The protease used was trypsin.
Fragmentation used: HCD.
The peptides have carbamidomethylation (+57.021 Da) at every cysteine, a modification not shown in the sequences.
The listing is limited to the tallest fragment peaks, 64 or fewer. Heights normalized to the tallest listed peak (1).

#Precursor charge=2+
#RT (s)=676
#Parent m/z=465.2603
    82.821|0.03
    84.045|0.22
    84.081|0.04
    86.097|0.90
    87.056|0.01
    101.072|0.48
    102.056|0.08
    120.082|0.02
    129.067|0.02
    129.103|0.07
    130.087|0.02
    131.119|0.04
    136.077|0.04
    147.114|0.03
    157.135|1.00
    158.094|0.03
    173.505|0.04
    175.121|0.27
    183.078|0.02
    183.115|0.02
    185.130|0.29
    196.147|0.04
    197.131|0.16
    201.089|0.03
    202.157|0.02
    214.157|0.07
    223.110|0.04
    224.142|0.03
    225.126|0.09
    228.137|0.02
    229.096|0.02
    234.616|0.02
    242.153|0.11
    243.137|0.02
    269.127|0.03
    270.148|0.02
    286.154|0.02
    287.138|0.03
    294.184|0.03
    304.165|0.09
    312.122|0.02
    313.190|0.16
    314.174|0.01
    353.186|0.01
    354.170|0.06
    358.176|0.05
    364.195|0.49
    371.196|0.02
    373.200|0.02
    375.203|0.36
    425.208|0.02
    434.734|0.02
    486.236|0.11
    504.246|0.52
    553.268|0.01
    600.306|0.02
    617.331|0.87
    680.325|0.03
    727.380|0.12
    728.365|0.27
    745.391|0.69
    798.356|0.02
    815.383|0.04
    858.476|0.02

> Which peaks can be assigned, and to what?
175.121 -> y1 +R, 304.165 -> y2 +E, 375.203 -> y3 +A, 504.246 -> y4 +E, 617.331 -> y5 +L, 745.391 -> y6 +Q, 373.200 -> y6^2, 858.476 -> y7 +L, 185.130 -> b2 +AL, 313.190 -> b3 +Q, 158.094 -> y1-17, 286.154 -> y2-18, 287.138 -> y2-17, 358.176 -> y3-17, 486.236 -> y4-18, 600.306 -> y5-17, 727.380 -> y6-18, 728.365 -> y6-17, 364.195 -> y6-18^2, 157.135 -> a2, 183.078 -> int(EA-18), 201.089 -> int(EA), 214.157 -> int(LQ-28), 225.126 -> int(LE-18), 242.153 -> int(LQ), 243.137 -> int(LE), 314.174 -> int(LEA), 353.186 -> int(QLE-18), 371.196 -> int(QLE), 84.045 -> imm E-18, 86.097 -> imm L/I, 101.072 -> imm Q, 102.056 -> imm E

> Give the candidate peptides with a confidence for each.
ALQLEAER
Confidence: 99%
Other possibilities: none

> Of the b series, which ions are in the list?
b2 and b3.

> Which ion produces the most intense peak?
Assignment for m/z 157.135: a2, i.e. the first 2 residues (AL), charge 1+, minus CO.